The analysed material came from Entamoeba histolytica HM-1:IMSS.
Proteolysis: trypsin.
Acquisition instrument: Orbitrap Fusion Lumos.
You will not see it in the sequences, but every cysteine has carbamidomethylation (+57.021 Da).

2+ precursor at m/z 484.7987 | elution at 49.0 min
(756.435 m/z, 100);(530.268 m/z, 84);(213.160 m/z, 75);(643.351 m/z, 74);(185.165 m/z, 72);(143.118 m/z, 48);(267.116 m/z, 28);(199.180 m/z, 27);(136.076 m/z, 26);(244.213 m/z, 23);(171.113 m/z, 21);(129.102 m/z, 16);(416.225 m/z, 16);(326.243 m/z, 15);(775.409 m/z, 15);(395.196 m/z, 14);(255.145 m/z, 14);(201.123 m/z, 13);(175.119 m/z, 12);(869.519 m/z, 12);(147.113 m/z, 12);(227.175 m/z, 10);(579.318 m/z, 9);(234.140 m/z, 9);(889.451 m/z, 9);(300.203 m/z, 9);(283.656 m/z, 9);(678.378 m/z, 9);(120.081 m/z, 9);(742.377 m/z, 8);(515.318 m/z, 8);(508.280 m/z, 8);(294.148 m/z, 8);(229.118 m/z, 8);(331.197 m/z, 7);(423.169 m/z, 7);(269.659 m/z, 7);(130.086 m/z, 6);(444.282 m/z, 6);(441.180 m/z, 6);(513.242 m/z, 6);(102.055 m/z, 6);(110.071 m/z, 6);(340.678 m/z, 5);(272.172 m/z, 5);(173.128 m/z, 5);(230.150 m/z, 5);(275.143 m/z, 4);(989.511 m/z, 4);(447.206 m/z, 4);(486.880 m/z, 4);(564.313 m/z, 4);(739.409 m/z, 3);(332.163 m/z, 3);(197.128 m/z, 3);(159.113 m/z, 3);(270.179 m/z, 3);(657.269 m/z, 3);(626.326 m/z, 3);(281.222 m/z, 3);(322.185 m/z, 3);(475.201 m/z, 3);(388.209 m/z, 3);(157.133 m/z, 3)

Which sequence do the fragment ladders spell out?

With m/z 484.7987 and charge 2+, the precursor has a neutral mass of 967.583 Da.

In the y series, reading runs from the C-terminus and begins at water plus a proton (19.018):
y1 175.119: +156.101 = R
y2 272.172: +97.053 = P
y4 416.225: +144.053 = a mass that would fit G + S
y5 530.268: +114.043 = N
y6 643.351: +113.083 = L/I
y7 756.435: +113.084 = L/I
y8 869.519: +113.084 = L/I
Last y ion to MH+: 99.07 = V

b series, read from the N-terminus, beginning at a proton (1.007):
b2 213.160: +212.153 = a mass that would fit L/I + V
b3 326.243: +113.083 = L/I

That gives VLLLN[gap 144.053]PR; these steps do not settle the rest. Leu and Ile weigh the same, so both are written L.

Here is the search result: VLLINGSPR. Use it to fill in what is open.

The gap of 144.053 is GS, calculated 144.053.
Calculated mass 967.581 Da; observed 967.583 Da.

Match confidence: very likely
Assigned peaks: y(1)+ (175.119) | y(2)+ (272.172) | y(4)+ (416.225) | y(5)+ (530.268) | y(6)+ (643.351) | y(7)+ (756.435) | y(8)+ (869.519) | b(2)+ (213.160) | b(3)+ (326.243) | y(2)-NH3+ (255.145) | y(5)-NH3+ (513.242) | y(6)-NH3+ (626.326) | y(7)-NH3+ (739.409) | a(2)+ (185.165) | internal-LL-CO (199.180) | internal-LL (227.175)